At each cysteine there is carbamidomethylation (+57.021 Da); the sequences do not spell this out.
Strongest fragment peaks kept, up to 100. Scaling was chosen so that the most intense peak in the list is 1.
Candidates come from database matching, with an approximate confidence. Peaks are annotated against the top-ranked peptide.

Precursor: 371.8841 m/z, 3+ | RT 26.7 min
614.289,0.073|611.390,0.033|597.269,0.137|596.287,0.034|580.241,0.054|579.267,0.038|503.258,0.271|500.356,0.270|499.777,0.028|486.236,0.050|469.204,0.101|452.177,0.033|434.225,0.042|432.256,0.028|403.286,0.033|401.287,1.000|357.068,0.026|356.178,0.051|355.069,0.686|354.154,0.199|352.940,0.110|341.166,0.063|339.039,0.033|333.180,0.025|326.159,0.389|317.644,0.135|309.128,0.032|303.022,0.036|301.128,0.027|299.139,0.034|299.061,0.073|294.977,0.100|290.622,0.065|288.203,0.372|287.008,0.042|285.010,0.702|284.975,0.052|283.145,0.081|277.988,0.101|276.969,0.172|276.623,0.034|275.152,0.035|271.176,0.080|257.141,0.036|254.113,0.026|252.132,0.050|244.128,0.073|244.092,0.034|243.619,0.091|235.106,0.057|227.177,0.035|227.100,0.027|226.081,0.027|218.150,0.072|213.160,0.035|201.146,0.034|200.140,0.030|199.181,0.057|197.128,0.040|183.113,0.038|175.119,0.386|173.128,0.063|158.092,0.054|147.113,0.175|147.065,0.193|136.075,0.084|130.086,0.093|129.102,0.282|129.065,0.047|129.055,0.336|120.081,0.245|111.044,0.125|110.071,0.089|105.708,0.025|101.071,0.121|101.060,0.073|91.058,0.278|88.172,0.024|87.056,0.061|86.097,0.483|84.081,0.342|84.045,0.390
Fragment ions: 84.05 [imm Q-17]; 84.08 [imm K-17]; 86.10 [imm L/I]; 87.06 [imm N]; 101.07 [imm Q]; 158.09 [y1-17]; 175.12 [y1]; 201.15 [y3^2]; 227.10 [b2-17]; 235.11 [b4-17^2]; 243.62 [b4^2]; 244.13 [b2]; 271.18 [y2-17]; 288.20 [y2]; 299.14 [b5-17^2]; 401.29 [y3]; 469.20 [b4-17]; 500.36 [y4]; 597.27 [b5-17]; 611.39 [y5-17]; 614.29 [b5]
Ranked matches: {"KDQNQVILR": 0.99}
Modified residues: none | Chemical formula: C47H84N16O15 | Share of listed intensity explained: 39% | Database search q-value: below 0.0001 | Protein: Lipoprotein (BATR1942_21055, A0ABM5M4P2) | Position in protein: 81-89 | Neutral mass: 1112.630 Da | Residues the ladder does not order: K1-D2, Q3-N4

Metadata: Sample origin: Bacillus atrophaeus ATCC 9372. Sample details: strain: ATCC 9372; material: spores; extract: SDS-PAGE single band, trypsin digest. Enzymatic digestion was performed using trypsin. Acquisition was done on Q Exactive HF.